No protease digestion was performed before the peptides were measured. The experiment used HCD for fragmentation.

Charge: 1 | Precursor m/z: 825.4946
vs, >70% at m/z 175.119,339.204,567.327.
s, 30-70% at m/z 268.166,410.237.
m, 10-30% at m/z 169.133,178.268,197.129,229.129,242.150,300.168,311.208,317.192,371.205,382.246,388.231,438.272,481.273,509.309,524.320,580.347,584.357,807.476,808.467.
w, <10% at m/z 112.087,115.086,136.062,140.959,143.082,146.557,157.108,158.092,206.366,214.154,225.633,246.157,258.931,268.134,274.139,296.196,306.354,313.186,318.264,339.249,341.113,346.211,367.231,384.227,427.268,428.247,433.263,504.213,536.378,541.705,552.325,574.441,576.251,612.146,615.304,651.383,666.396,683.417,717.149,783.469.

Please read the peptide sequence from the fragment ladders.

Since the precursor at m/z 825.4946 has charge 1+, its neutral mass is 824.487 Da.

In the y series, reading runs from the C-terminus and begins at water plus a proton (19.018):
y1 175.119: +156.101 = R
y2 246.157: +71.038 = A
y3 317.192: +71.035 = A
y4 388.231: +71.039 = A
y6 584.357: +196.126 = possibly P + V (order not shown)
y7 683.417: +99.060 = V
Mass difference, last y ion to MH+: 142.08 = possibly A + A

b series, N-terminal end first, starting from the mass of a proton (1.007):
b2 143.082: +142.075 = possibly A + A
b3 242.150: +99.068 = V
b4 339.204: +97.054 = P
b5 438.272: +99.068 = V
b6 509.309: +71.037 = A
b7 580.347: +71.038 = A
b8 651.383: +71.036 = A
The last b ion falls 156.10 short of MH+ minus water, which corresponds to R

So far the sequence reads {142.075}VPVAAAR, with masses in place of the unread parts.

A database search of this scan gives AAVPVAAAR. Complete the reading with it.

142.075 = AA (calculated 142.074)
Whole peptide: calculated 824.487 Da, measured 824.487.

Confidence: confident, 99%
Fragment ions: 175.119 is y(1) +R; 246.157 is y(2) +A; 317.192 is y(3) +A; 388.231 is y(4) +A; 584.357 is y(6) +PV; 683.417 is y(7) +V; 143.082 is b(2) +AA; 242.150 is b(3) +V; 339.204 is b(4) +P; 438.272 is b(5) +V; 509.309 is b(6) +A; 580.347 is b(7) +A; 651.383 is b(8) +A; 157.108 is y(1)-H2O; 371.205 is y(4)-NH3; 567.327 is y(6)-NH3; 666.396 is y(7)-NH3; 115.086 is a(2); 214.154 is a(3); 311.208 is a(4); 807.476 is precursor-H2O; 808.467 is precursor-NH3; 169.133 is int. VP-CO; 197.129 is int. VP; 268.166 is int. AVP; 296.196 is int. VPV; 313.186 is int. VAAA; 410.237 is int. PVAAA; 112.087 is imm R-NH3